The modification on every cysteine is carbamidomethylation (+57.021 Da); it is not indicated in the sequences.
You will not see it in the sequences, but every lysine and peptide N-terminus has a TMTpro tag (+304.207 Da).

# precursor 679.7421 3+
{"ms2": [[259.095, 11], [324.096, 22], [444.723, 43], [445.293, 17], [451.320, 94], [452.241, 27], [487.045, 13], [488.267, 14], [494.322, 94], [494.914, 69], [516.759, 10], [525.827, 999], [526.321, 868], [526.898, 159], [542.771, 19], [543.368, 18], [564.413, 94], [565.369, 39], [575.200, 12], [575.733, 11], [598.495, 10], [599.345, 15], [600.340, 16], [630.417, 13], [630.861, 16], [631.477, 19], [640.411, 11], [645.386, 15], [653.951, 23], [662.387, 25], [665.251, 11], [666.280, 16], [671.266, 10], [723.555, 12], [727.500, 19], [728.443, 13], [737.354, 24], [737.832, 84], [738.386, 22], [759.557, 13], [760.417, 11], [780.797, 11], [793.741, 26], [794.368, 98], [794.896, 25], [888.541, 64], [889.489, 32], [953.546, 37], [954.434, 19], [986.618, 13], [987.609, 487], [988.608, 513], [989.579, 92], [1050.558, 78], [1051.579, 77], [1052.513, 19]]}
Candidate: ILVEEVPPEYIK
Chance of being right: 0.90
Mods: only the fixed ones
Calculated mass: 2036.2055 Da
Mass error: -0.5 ppm
Share of listed intensity explained: 69%
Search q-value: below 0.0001
Source protein: Circadian input-output histidine kinase CikA (KY5_2675, A0A291Q895)
Protein positions: 851-862
Residues the ladder does not order: I1-E5, P8-Y10
Peak identities: 451.320 is y1, 525.827 is y6(2+), 526.321 is y6(2+) isotope, 564.413 is y2, 630.861 is y8-H2O(2+), 888.541 is b5, 953.546 is y5, 987.609 is b6, 988.608 is b6 isotope

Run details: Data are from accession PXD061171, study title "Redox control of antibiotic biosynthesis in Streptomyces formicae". The sample originates from Streptomyces formicae. Recorded for this sample: material: whole-cell biomass; medium: SFM agar; time: 5 days growth. The peptides come from proteins digested with trypsin. Acquired on Orbitrap Eclipse with CID.